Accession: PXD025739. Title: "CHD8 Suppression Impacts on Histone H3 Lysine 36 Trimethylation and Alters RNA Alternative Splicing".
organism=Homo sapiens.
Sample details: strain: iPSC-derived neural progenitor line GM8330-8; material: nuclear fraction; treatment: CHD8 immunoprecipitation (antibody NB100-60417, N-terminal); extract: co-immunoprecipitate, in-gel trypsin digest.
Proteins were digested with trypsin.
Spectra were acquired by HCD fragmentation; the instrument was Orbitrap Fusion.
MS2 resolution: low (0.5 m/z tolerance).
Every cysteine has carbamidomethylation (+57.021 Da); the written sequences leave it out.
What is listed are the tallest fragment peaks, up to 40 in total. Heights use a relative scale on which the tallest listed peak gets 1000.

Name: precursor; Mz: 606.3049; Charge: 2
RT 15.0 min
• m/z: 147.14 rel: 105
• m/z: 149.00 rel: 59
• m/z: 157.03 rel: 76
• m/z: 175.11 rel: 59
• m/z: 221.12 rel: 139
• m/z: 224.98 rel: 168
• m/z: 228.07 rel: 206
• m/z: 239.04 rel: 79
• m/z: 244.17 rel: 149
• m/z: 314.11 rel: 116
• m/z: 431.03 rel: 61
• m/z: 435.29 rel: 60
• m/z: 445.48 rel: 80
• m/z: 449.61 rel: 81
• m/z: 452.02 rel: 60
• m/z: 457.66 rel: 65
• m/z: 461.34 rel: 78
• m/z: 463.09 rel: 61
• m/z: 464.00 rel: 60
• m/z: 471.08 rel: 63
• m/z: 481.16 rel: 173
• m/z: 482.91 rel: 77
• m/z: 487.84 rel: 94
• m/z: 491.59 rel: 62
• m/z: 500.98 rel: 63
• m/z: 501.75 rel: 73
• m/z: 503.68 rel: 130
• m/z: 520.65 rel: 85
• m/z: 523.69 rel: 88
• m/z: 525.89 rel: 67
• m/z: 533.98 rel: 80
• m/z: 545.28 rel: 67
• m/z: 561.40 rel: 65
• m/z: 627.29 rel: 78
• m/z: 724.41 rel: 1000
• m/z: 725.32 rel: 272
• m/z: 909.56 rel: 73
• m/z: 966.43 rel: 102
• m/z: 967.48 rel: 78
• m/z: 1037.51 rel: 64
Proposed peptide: SSAGGQPPQSAPK
Reliability: 99%
Modified residues: none | Calculated monoisotopic mass: 1210.5942 Da | Precursor mass error: +0.9 ppm | Explained intensity: 51% | Source protein: Chromodomain-helicase-DNA-binding protein 8 (CHD8, Q9HCK8) | Residues: 146-158 | Protein's organism: Homo sapiens | Peptide ends: one end was not made by the enzyme | Order taken from the database: G5-Q6, P8-A11, P12-K13
Peaks accounted for:
- 244.17: y2
- 627.29: y6
- 314.11: y6^2
- 724.41: y7
- 909.56: y9
- 966.43: y10
- 175.11: b2
- 157.03: b2-18
- 228.07: b3-18
- 471.08: b6-17
- 147.14: y1 or a2
- 725.32: y7 isotope
- 967.48: y10 isotope